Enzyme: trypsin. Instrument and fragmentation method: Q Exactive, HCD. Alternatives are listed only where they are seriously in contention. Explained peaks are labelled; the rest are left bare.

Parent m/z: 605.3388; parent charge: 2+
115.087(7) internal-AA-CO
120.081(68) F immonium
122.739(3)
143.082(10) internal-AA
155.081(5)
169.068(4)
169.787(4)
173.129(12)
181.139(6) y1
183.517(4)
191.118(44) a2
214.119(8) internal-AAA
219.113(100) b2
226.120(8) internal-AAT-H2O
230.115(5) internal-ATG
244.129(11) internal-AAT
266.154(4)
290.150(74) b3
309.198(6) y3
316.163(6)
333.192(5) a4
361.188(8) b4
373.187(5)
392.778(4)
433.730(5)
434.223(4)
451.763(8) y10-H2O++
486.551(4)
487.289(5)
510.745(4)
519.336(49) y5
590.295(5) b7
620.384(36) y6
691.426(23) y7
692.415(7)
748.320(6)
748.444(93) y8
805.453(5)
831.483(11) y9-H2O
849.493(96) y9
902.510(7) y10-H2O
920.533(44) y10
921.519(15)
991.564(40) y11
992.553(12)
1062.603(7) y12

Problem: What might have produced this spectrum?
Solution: FAAATGATPIAGR(+6) [0.99]

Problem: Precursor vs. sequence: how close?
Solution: Calculated m/z 605.3377 implies an error of +1.8 ppm.